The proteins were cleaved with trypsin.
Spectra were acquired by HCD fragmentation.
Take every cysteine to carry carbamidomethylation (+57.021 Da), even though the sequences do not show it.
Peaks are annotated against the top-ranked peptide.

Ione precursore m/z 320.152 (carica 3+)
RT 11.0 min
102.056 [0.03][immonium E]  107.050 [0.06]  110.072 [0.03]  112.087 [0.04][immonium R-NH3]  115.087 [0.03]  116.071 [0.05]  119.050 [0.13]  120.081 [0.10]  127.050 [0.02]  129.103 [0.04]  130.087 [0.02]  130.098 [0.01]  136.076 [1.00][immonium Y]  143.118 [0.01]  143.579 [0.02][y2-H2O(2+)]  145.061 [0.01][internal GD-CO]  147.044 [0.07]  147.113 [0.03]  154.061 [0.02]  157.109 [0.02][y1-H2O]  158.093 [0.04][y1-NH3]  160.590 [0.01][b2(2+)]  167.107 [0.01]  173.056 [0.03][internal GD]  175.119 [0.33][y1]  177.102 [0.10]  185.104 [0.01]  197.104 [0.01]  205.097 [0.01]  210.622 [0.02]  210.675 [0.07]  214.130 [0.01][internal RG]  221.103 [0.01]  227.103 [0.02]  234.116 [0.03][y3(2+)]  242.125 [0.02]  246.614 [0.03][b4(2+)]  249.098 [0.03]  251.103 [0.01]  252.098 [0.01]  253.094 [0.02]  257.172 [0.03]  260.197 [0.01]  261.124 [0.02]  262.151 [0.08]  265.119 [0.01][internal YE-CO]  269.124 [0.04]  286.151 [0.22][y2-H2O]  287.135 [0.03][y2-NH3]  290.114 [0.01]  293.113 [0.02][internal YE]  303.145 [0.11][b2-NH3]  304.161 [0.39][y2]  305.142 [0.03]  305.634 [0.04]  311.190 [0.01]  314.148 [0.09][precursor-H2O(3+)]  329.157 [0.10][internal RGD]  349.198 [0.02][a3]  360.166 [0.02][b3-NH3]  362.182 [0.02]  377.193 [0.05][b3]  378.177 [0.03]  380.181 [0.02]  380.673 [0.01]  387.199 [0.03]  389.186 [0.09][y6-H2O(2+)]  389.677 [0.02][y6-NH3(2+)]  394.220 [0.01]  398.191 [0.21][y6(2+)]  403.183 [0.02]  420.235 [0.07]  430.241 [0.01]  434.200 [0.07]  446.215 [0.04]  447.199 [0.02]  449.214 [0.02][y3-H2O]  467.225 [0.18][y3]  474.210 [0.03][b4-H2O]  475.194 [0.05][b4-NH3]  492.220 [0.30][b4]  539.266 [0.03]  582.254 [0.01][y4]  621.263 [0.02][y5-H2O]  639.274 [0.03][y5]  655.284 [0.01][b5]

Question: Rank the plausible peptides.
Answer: {"YRGDYER": "99%"}

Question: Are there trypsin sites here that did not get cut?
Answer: 1, namely after R2.

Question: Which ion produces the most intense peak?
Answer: Peak m/z 136.076 -> immonium Y: the immonium ion of tyrosine.

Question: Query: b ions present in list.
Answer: b2, b3, b4 and b5.